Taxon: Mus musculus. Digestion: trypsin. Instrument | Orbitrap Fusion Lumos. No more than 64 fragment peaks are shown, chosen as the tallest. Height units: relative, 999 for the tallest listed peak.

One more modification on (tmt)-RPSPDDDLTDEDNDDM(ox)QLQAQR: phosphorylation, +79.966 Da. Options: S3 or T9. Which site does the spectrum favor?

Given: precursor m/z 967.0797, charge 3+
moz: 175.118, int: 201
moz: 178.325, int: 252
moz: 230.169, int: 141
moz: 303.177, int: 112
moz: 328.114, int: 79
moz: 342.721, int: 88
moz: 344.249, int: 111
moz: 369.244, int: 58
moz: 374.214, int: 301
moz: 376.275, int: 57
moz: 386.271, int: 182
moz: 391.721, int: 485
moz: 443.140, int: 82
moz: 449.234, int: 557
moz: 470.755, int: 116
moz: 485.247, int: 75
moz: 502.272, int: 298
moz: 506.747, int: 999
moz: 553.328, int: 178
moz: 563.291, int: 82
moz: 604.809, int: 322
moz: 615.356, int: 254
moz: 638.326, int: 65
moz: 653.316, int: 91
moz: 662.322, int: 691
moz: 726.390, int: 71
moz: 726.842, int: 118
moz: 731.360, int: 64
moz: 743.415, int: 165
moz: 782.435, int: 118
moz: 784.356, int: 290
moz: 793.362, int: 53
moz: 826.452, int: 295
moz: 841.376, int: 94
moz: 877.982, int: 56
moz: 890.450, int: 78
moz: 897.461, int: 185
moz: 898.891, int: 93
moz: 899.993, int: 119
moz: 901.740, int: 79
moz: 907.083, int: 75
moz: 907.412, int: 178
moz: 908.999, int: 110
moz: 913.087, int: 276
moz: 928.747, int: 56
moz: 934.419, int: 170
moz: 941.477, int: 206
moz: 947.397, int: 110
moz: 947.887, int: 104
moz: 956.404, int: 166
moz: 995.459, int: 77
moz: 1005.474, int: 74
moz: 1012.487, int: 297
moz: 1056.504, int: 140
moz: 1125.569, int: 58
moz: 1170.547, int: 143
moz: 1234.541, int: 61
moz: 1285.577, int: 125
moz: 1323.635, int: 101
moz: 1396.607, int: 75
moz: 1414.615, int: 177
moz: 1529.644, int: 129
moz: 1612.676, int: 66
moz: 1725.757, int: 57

T9 is the site: (tmt)-RPSPDDDLT(ph)DEDNDDM(ox)QLQAQR. There is a fit between b(5)++ at 391.721, b(6)++ at 449.234 and b(7)++ at 506.747 and T9, and none between b(5)++ at 391.721, b(6)++ at 449.234 and b(7)++ at 506.747 and S3.

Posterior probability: 0.99
Fragment assignments: y(1) = 175.12 | whole tag = 230.17 | y(2) = 303.18 | internal PDD = 328.11 | y(3) = 374.21 | b(1) = 386.27 | b(5)++ = 391.72 | internal PDDD = 443.14 | b(6)++ = 449.23 | y(4)-NH3 = 485.25 | y(4) = 502.27 | b(7)++ = 506.75 | b(3)-NH3 = 553.33 | b(8)++ = 563.29 | b(9)-H3PO4++ = 604.81 | y(5) = 615.36 | b(10)-H3PO4++ = 662.32 | y(6)-NH3 = 726.39 | b(11)-H3PO4++ = 726.84 | y(6) = 743.42 | b(5) = 782.44 | b(12)-H3PO4++ = 784.36 | y(7)-CH4SO = 826.45 | b(13)-H3PO4++ = 841.38 | y(7) = 890.45 | b(6) = 897.46 | b(14)-H3PO4++ = 898.89 | precursor-H3PO4+++ = 934.42 | y(8)-CH4SO = 941.48 | b(14)++ = 947.89 | b(15)-H3PO4++ = 956.40 | b(7)-NH3 = 995.46 | y(8) = 1005.47 | b(7) = 1012.49 | y(9)-CH4SO = 1056.50 | b(8) = 1125.57 | y(10)-CH4SO = 1170.55 | y(10) = 1234.54 | y(11)-CH4SO = 1285.58 | b(10)-H3PO4 = 1323.64 | y(12)-CH4SO = 1414.62 | y(13)-CH4SO = 1529.64